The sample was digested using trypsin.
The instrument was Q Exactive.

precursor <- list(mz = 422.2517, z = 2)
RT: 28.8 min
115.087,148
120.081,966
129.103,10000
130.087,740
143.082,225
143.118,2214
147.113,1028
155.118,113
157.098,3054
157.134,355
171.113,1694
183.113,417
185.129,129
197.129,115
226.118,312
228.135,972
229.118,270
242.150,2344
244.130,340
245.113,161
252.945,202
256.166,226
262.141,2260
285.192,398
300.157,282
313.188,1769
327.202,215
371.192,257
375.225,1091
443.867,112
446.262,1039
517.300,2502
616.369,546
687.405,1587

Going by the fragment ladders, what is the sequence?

The precursor m/z of 422.2517 at charge 2+ translates to a neutral mass of 842.489 Da.

With water plus a proton (19.018) as the starting point, the y ladder from the C-terminus reads:
y1 147.113: +128.095 = K
y2 262.141: +115.028 = D
y3 375.225: +113.084 = L/I
y4 446.262: +71.037 = A
y5 517.300: +71.038 = A
y6 616.369: +99.069 = V
y7 687.405: +71.036 = A
From the last y ion to the intact peptide (MH+): 156.09 = maybe R, or G + V; order not shown

b fragments, read from the N-terminus, starting with one proton (1.007):
b 157.098: +156.091 = maybe R, or G + V; order not shown
b 228.135: +71.037 = A
b 327.202: +99.067 = V

Result: [gap 156.091]AVAALDK, incomplete where a mass is shown. Each L may be isoleucine.

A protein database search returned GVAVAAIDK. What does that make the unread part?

The gap of 156.091 is GV, calculated 156.090.
Calculated mass 842.486 Da; observed 842.489 Da.

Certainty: almost certain, 99%
Assignments: a2 = 129.10, b2 = 157.10, y5 = 517.30, internal AVA = 242.15, y2 = 262.14, internal VA-CO = 143.12, internal AVAA = 313.19, internal VA = 171.11, y7 = 687.41, y3 = 375.23, y4 = 446.26, y1 = 147.11, b3 = 228.14, y1-NH3 = 130.09, y6 = 616.37, internal AI-CO = 157.13, y2-H2O = 244.13, internal AID = 300.16, internal ID = 229.12, internal AAID = 371.19, internal AAI = 256.17, internal AA = 143.08, b4 = 327.20, y2-NH3 = 245.11, internal AA-CO = 115.09, internal AI = 185.13